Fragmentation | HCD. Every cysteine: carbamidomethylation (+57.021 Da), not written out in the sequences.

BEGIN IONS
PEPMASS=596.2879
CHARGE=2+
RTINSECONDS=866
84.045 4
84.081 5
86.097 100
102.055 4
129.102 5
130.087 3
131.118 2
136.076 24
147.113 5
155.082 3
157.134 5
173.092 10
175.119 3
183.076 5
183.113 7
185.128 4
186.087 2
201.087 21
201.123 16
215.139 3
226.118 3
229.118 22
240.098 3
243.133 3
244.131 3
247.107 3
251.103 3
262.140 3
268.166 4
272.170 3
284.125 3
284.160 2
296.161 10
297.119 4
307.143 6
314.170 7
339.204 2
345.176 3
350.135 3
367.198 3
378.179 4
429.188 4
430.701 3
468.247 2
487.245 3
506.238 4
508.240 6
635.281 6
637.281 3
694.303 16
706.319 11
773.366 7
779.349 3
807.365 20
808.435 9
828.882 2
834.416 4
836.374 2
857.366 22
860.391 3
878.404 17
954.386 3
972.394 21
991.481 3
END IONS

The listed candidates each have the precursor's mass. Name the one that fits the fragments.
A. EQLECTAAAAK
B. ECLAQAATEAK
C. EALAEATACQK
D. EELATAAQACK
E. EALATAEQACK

The answer is EALATAEQACK, option E.

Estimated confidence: 0.99
Peak identities: E-H2O immonium 84.045 | K-NH3 immonium 84.081 | L/I immonium 86.097 | a1 102.055 | y1-H2O 129.102 | y1-NH3 130.087 | y1 147.113 | internal-AL-CO 157.134 | a2 173.092 | b2-H2O 183.076 | internal-AL 185.128 | b2 201.087 | internal-ATA-H2O 226.118 | internal-ATA 244.131 | b3-H2O 296.161 | y2 307.143 | b3 314.170 | b4-H2O 367.198 | y3 378.179 | y8-H2O^2 430.701 | b5-H2O 468.247 | y9-H2O^2 487.245 | y4 506.238 | y5 635.281 | y6 706.319 | y7 807.365 | y8-H2O 860.391 | y8 878.404 | y9 991.481